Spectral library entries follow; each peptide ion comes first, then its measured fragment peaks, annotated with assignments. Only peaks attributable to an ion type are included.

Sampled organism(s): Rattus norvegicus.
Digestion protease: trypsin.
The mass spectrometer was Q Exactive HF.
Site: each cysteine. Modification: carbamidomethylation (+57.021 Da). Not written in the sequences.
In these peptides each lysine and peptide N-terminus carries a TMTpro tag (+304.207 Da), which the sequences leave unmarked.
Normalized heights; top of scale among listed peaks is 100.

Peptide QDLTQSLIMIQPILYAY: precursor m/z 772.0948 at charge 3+
1) 136.0757(44) (Y immonium)
2) 182.0811(28) (y1)
3) 183.1491(18) (internal PI-CO)
4) 211.1440(16) (internal PI)
5) 212.1030(2) (internal TQ-H2O)
6) 217.1368(6) (internal IM-CO)
7) 230.1134(4) (internal TQ)
8) 235.1077(8) (y2-H2O)
9) 242.1499(6) (internal IQ)
10) 245.1317(6) (internal IM)
11) 249.1597(6) (internal LY-CO)
12) 253.1183(16) (y2)
13) 277.1548(6) (internal LY)
14) 314.2075(2) (internal SLI)
15) 324.2282(16) (internal PIL)
16) 339.2026(7) (internal IQP)
17) 348.1920(3) (internal LYA)
18) 373.1897(6) (internal MIQ)
19) 433.2730(9) (b1)
20) 445.2472(3) (internal SLIM)
21) 452.2863(3) (internal IQPI)
22) 487.2920(5) (internal PILY)
23) 548.3000(36) (b2)
24) 558.3293(5) (internal PILYA)
25) 633.3892(4) (a3)
26) 661.3839(45) (b3)
27) 734.4358(3) (a4)
28) 739.4016(3) (y6)
29) 744.4208(30) (b4-H2O)
30) 762.4313(53) (b4)
31) 872.4789(13) (b5-H2O)
32) 890.4897(14) (b5)
33) 949.5270(3) (a6)
34) 959.5114(100) (b6-H2O)
35) 977.5220(53) (b6)
36) 1062.6118(5) (a7)
37) 1072.5952(51) (b7-H2O)
38) 1090.6064(38) (b7)
39) 1185.6793(6) (b8-H2O)
40) 1203.6899(41) (b8)
41) 1316.7175(3) (b9-H2O)
42) 1334.7322(17) (b9)
43) 1447.8160(6) (b10)
44) 1575.8721(4) (b11)
45) 1672.9259(3) (b12)
Assignment confidence: confident

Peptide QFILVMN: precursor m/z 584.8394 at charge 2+
1) 120.0807(14) (F immonium)
2) 185.1648(3) (internal LV-CO)
3) 203.1212(8) (internal VM-CO)
4) 213.1598(2) (internal LV)
5) 231.1162(3) (internal VM)
6) 247.0747(6) (y2-NH3)
7) 264.1012(17) (y2)
8) 305.2144(6) (tag ion)
9) 405.2780(2) (a1)
10) 433.2729(27) (b1)
11) 552.3456(7) (a2)
12) 580.3414(76) (b2)
13) 665.4305(13) (a3)
14) 693.4255(100) (b3)
15) 778.5149(7) (a4)
16) 806.5092(81) (b4)
17) 877.5833(3) (a5)
18) 905.5782(13) (b5)
Assignment confidence: fairly confident